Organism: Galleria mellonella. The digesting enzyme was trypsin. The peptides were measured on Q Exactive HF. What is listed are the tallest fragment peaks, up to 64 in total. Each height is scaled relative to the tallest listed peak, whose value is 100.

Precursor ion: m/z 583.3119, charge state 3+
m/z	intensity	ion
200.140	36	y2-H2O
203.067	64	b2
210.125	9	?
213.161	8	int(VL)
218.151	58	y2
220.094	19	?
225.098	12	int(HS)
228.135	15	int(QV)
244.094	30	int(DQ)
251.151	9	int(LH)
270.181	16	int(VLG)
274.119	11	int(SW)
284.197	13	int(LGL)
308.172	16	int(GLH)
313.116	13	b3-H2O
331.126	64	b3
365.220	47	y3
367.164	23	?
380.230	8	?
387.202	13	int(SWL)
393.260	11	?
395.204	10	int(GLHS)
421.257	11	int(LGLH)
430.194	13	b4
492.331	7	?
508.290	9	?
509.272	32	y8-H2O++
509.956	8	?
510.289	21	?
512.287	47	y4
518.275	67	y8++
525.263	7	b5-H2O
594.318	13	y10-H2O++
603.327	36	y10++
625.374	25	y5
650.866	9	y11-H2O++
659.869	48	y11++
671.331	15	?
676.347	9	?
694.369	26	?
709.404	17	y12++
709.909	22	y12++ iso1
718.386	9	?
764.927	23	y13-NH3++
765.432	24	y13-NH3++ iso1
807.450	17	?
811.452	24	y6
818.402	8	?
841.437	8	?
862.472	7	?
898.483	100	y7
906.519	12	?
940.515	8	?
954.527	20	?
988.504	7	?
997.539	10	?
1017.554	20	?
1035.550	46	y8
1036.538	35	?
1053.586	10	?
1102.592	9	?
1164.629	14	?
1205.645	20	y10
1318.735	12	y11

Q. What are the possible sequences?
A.
1. SDQVLGLHSWLFFAK: 99%